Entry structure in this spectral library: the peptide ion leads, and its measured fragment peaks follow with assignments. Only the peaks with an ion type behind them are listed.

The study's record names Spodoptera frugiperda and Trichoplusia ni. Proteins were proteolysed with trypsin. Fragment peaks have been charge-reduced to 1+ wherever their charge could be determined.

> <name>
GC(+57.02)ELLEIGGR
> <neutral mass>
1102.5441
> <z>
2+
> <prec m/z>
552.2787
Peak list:
> [175.118]=9 (y1)
> [190.064]=6 (a2)
> [215.137]=7 (int. EL-28)
> [218.060]=44 (b2)
> [243.135]=6 (int. EL)
> [289.161]=21 (y3)
> [347.103]=40 (b3)
> [402.246]=53 (y4)
> [460.186]=13 (b4)
> [531.291]=73 (y5)
> [644.373]=100 (y6)
> [757.456]=69 (y7)
> [868.493]=12 (y8-18)
> [886.498]=81 (y8)
Posterior probability: 99%

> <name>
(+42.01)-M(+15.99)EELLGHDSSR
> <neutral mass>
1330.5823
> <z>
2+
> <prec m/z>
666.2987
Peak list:
> [162.058]=2 (a1)
> [175.119]=2 (y1)
> [190.054]=21 (b1)
> [241.081]=2 (int. EE-18)
> [255.097]=4 (b2-64)
> [259.093]=12 (int. EE)
> [301.139]=1 (y5^2)
> [319.096]=7 (b2)
> [329.649]=2 (y6^2)
> [349.183]=8 (y3)
> [354.167]=1 (int. EEL-18)
> [372.177]=6 (int. EEL)
> [384.140]=9 (b3-64)
> [386.191]=3 (y7^2)
> [420.139]=2 (a3)
> [430.129]=1 (b3-18)
> [448.139]=16 (b3)
> [464.210]=8 (y4)
> [497.227]=4 (b4-64)
> [498.248]=2 (y9-18^2)
> [561.223]=5 (b4)
> [601.269]=9 (y5)
> [641.269]=2 (y6-17)
> [657.287]=2 (parent-18^2)
> [658.291]=50 (y6)
> [771.375]=35 (y7)
> [884.460]=24 (y8)
> [995.485]=2 (y9-18)
> [1013.505]=12 (y9)
> [1124.530]=8 (y10-18)
> [1142.546]=25 (y10)
> [1331.590]=100 (parent)
Posterior probability: 99%

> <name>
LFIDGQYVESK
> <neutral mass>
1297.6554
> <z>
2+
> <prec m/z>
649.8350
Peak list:
> [120.081]=34 (imm(F))
> [129.102]=3 (y1-18)
> [136.076]=1 (imm(Y))
> [147.113]=4 (y1)
> [186.087]=1 (int. GQ)
> [201.125]=3 (int. ID-28)
> [216.135]=1 (y2-18)
> [229.118]=5 (int. ID)
> [233.165]=99 (a2)
> [234.145]=13 (y2)
> [261.160]=56 (b2)
> [263.140]=2 (int. YV)
> [286.141]=1 (int. IDG)
> [301.115]=10 (int. DGQ)
> [304.161]=2 (y5-18^2)
> [345.178]=10 (y3-18)
> [349.153]=4 (int. GQY)
> [363.187]=15 (y3)
> [374.246]=2 (b3)
> [376.186]=3 (int. FID)
> [414.200]=3 (int. IDGQ)
> [462.256]=16 (y4)
> [464.177]=9 (int. DGQY)
> [625.322]=18 (y5)
> [753.378]=3 (y6)
> [810.400]=45 (y7)
> [907.417]=4 (y8-18)
> [908.405]=4 (y8-17)
> [925.428]=94 (y8)
> [1020.506]=5 (y9-18)
> [1038.511]=100 (y9)
> [1185.577]=20 (y10)
Posterior probability: 99%

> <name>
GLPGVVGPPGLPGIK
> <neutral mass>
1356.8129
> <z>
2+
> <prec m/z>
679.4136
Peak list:
> [129.103]=4 (y1-18)
> [130.087]=5 (y1-17)
> [143.118]=4 (a2)
> [147.113]=14 (y1)
> [155.082]=31 (int. PG)
> [254.150]=44 (int. PGV)
> [325.186]=4 (b4)
> [353.219]=15 (int. PGVV)
> [365.220]=5 (int. PPGL)
> [396.260]=5 (y4-18)
> [410.241]=6 (int. PGVVG)
> [414.272]=41 (y4)
> [422.242]=5 (int. PGLPG)
> [424.255]=6 (b5)
> [681.428]=4 (y7)
> [774.464]=4 (b9)
> [778.483]=67 (y8)
> [835.503]=100 (y9)
> [934.578]=64 (y10)
> [1033.637]=4 (y11)
> [1090.668]=12 (y12)
> [1187.719]=37 (y13)
Posterior probability: 99%